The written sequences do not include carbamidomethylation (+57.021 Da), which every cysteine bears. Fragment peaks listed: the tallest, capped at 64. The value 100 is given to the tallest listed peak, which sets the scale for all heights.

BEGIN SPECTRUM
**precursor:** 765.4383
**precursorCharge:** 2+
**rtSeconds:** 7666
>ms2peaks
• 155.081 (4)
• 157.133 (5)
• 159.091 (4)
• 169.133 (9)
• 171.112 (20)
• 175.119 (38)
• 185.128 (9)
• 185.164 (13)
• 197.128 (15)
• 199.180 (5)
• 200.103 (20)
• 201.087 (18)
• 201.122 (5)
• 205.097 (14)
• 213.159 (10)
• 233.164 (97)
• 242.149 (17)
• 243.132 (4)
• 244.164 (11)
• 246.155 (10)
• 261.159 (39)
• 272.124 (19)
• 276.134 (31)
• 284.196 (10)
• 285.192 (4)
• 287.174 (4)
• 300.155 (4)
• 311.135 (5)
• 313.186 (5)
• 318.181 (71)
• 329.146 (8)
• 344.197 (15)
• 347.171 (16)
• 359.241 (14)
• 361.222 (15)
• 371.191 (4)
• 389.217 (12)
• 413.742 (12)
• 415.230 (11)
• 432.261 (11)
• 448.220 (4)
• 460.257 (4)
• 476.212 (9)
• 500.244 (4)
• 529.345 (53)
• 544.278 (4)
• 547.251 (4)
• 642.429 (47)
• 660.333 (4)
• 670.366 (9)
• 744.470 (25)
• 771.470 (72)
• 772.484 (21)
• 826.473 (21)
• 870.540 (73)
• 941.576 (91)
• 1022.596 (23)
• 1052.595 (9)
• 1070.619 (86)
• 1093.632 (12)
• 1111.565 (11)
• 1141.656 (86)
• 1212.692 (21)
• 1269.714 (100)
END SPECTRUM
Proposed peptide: LFGAAEAVELGLLAR (prob. 0.99)
Modifications: none
Molecular formula: C70H116N18O20
Matched intensity: 79%
Cleavages seen: 12 of 14
Protein: Enoyl-CoA hydratase/isomerase family protein (SPO2787, Q5LPR2)
Protein positions: 168-182
Measured neutral mass: 1528.862 Da
Order not fixed by the main ion series: L1-F2, G11-L12
Peak assignments: int LA-CO 157.133, int AV 171.112, y1 175.119, int LA 185.128, int GAA 200.103, int AE 201.087, int FG 205.097, a2 233.164, int EL 243.132, y2 246.155, b2 261.159, int AAE 272.124, int FGA 276.134, int LGL 284.196, int EAV 300.155, b3 318.181, int GAAE 329.146, int FGAA 347.171, y3 359.241, a4 361.222, int AEAV 371.191, b4 389.217, a5 432.261, b5 460.257, y5 529.345, y6 642.429, b7 660.333, y7 771.470, y8 870.540, y9 941.576, y10 1070.619, y11 1141.656, y12 1212.692, y13 1269.714

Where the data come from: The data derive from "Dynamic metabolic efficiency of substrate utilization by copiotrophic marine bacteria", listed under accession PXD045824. Species in the dataset: Alteromonas macleodii and Ruegeria pomeroyi DSS-3. Recorded for this sample: strain: DSS-3; material: cells; medium: acetate. The proteins were cleaved with trypsin. MS/MS acquired on Orbitrap Fusion.